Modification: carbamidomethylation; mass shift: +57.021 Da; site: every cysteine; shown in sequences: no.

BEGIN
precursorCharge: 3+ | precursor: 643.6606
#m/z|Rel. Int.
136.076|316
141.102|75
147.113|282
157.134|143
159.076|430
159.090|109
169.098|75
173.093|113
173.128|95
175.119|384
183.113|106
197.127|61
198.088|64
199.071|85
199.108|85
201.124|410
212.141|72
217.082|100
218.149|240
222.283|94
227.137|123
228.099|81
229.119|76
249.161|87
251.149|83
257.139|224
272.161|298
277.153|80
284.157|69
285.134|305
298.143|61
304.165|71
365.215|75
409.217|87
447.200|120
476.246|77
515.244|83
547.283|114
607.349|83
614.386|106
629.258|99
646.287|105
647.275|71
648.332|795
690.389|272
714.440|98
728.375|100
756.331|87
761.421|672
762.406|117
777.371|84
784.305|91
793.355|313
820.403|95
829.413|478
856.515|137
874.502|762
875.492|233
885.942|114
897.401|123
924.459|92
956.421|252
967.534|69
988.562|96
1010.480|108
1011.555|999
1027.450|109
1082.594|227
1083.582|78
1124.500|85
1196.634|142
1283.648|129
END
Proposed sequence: SALSDTASNAHLITAATER
Confidence in the match: 0.99
Mods: none
Calculated mass: 1927.9599 Da
Cleavages seen: 14 of 18
Source protein: Phosphoribosylformylglycinamidine synthase (BJF96_g5979, A0AA44WK57)
Protein positions: 657-675
Neutral mass: 1927.960 Da
Residues the ladder does not order: S1-A2, S4-D5, T6-A7, A16-T17
Assignments: {"159.076": "b2", "173.093": "internal TA", "173.128": "internal LS-CO", "175.119": "y1", "183.113": "internal LS-H2O", "199.071": "internal DT-H2O", "201.124": "internal LS", "217.082": "internal DT", "251.149": "internal HL", "272.161": "b3", "304.165": "y2", "476.246": "y4", "547.283": "y5", "648.332": "y6", "728.375": "y14^2", "761.421": "y7", "777.371": "y15-NH3^2", "820.403": "y16-H2O^2", "829.413": "y16^2", "874.502": "y8", "885.942": "y17^2", "1011.555": "y9", "1082.594": "y10", "1196.634": "y11", "1283.648": "y12"}

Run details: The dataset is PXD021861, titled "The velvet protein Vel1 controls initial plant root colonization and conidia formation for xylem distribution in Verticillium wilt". Sample source (organism): Verticillium dahliae JR2. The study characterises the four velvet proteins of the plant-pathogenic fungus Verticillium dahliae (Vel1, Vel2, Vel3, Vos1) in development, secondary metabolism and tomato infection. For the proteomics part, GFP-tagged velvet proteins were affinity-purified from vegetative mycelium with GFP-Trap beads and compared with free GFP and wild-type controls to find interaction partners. Recorded for this sample: strain: JR2; material: mycelium; medium: potato dextrose medium; time: 72 h growth; extract: GFP-Trap affinity pull-down. For digestion, trypsin was used. Instrument for these spectra: Q Exactive HF. Fragments with a clear isotope pattern were recalculated as singly charged ions.